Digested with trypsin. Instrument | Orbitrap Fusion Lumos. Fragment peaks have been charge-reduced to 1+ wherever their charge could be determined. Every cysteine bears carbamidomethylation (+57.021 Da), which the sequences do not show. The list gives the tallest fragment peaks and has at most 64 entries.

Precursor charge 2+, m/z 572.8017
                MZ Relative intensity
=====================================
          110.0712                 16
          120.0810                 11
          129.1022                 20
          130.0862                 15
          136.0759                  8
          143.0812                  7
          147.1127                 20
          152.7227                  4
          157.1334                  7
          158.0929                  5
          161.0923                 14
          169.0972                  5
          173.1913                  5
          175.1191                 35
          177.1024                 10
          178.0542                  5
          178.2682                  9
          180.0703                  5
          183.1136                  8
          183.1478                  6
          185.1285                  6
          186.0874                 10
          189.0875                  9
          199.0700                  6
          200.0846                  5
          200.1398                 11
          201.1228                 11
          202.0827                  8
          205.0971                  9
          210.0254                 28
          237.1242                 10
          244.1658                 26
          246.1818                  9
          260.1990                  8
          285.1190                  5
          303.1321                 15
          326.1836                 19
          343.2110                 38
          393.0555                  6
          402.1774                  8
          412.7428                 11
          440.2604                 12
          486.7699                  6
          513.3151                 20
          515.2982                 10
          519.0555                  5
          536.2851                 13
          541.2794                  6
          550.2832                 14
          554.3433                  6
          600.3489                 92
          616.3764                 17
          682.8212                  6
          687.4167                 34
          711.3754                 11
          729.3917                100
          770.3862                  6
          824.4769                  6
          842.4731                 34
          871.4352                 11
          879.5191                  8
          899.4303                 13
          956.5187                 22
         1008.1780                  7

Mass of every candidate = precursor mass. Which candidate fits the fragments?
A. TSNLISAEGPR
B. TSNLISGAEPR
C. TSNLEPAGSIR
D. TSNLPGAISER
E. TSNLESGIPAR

E fits best.

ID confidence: near certain, 99%
Fragment matches: 158.0929: y1-17, 161.0923: a2, 169.0972: internal PA, 175.1191: y1, 189.0875: b2, 202.0827: internal SN, 285.1190: b3-18, 303.1321: b3, 326.1836: y3-17, 343.2110: y3, 513.3151: y5, 600.3489: y6, 711.3754: y7-18, 729.3917: y7, 842.4731: y8, 956.5187: y9